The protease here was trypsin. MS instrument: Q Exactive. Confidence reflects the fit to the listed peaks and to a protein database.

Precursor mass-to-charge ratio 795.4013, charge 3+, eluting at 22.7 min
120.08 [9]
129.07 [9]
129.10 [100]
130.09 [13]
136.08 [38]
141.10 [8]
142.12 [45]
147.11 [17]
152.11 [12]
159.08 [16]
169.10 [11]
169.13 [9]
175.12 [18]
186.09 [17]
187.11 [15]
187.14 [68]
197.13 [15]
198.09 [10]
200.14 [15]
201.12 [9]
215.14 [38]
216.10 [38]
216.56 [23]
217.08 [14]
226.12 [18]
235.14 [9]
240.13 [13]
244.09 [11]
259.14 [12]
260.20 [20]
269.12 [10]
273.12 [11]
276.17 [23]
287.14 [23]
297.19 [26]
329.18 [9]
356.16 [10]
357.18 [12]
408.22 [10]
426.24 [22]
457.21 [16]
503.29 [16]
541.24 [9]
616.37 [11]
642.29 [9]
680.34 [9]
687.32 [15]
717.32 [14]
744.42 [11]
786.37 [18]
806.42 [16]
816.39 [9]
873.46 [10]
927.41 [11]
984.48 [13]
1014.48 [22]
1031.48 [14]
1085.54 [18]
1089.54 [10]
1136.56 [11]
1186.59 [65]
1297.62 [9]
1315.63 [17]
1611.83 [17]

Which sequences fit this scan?
1) ITGGASQGTPAKEPSEEQLNELK, probability 99%

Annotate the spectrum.
129.10 y1-H2O, 187.14 a2, 1186.59 y10, 215.14 b2, 216.10 internal-TGG, 297.19 internal-PAK, 287.14 internal-ASQ, 426.24 internal-PAKE, 260.20 y2, 1085.54 y21++, 147.11 y1, 1611.83 y14, 186.09 internal-GGA, 1315.63 y11, 503.29 y4, 806.42 y14++, 197.13 b2-H2O, 130.09 y1-NH3, 357.18 internal-LNE, 616.37 y5, 744.42 y6, 273.12 internal-SQG, 269.12 internal-ASQ-H2O, 1089.54 y9, 873.46 y7, 198.09 internal-TGG-H2O, 329.18 b4, 1297.62 y11-H2O